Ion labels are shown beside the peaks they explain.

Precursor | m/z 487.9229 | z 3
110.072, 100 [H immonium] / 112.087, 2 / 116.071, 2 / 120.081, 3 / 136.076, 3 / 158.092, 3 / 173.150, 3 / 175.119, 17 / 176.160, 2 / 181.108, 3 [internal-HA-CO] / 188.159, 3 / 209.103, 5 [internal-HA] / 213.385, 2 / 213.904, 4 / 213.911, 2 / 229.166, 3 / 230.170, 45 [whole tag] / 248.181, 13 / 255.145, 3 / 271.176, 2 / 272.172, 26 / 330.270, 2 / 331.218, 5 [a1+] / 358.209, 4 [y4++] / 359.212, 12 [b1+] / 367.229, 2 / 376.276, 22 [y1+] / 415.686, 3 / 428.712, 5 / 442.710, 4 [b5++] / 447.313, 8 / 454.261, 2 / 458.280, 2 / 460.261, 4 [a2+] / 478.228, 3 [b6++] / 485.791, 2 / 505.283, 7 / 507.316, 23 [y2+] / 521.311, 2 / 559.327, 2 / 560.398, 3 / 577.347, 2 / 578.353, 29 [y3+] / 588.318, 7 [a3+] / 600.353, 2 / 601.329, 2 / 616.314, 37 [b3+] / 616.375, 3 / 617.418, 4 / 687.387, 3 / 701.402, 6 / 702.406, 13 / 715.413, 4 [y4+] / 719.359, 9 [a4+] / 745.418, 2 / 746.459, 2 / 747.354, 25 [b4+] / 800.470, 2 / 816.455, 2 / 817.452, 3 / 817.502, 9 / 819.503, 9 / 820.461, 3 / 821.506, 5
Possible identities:
  (+229.16)-EEQMHAMK(+229.16): 99%
PTMs: a TMT 6/10/11-plex tag on the N-terminus and a TMT 6/10/11-plex tag on K8
Theoretical neutral mass: 1460.7522 Da
Precursor error: -3.6 ppm
Explained intensity: 63%
Cleavages seen: 6 of 7
Precursor neutral mass: 1460.747 Da

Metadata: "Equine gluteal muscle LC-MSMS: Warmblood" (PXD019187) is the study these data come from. The sample was sourced from Equus caballus. Sample conditions: strain: Warmblood; material: gluteus medius muscle; mixed groups: myofibrillar myopathy and control horses in one TMT10 set; extract: RIPA buffer protein extract, tryptic peptides. For digestion, trypsin was used. MS instrument: Q Exactive HF.